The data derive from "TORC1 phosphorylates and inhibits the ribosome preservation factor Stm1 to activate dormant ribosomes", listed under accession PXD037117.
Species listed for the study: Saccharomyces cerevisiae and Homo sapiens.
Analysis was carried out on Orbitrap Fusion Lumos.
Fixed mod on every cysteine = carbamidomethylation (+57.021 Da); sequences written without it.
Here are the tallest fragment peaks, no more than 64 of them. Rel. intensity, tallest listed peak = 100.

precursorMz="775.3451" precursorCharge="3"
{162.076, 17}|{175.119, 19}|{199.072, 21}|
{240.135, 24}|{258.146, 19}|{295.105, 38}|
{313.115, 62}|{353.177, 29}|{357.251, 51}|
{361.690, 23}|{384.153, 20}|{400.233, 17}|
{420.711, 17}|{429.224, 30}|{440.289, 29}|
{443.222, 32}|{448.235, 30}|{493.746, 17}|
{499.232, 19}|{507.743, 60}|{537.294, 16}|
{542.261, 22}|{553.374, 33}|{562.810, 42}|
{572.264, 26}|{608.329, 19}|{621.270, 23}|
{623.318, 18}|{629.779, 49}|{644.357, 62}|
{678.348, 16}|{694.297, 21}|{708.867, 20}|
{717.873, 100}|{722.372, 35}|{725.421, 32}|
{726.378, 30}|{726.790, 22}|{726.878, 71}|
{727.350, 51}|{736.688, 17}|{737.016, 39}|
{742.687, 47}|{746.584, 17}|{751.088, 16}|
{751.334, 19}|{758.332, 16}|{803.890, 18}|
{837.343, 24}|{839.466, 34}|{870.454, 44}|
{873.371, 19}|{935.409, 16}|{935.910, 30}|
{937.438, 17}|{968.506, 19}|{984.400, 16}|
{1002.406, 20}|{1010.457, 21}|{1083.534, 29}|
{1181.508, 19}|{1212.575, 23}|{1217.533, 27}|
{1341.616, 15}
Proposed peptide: KRDHANYEEDENGDIT[Phospho]PIK, probability 0.99
Theoretical neutral mass: 2323.0118 Da
Precursor error: +0.7 ppm
Bonds covered: 11 of 18
Precursor neutral mass: 2323.013 Da
Residues the ladder does not order: K1-D3, N12-D14, I15-T16, P17-K19
Assignments: y3 at 357.251, y8 at 937.438, y10 at 1181.508, b3 at 400.233, b4 at 537.294, b5 at 608.329, b6 at 722.372, b6^2+ at 361.690, b7^2+ at 443.222, b8^2+ at 507.743, b9^2+ at 572.264, b10^2+ at 629.779, b11^2+ at 694.297, b14^2+ at 837.343, b16^2+ at 984.400, y4-H3PO4 at 440.289, y5-H3PO4 at 553.374, y7-H3PO4 at 725.421, y8-H3PO4 at 839.466, y9-H3PO4 at 968.506, y10-H3PO4 at 1083.534, y11-H3PO4 at 1212.575, y12-H3PO4 at 1341.616, b6-NH3^2+ at 353.177, b8-NH3^2+ at 499.232, b10-NH3^2+ at 621.270, b16-H3PO4^2+ at 935.409, parent-H3PO4^3+ at 742.687, internal IT[Phospho] at 295.105, b16-H3PO4^2+ isotope at 935.910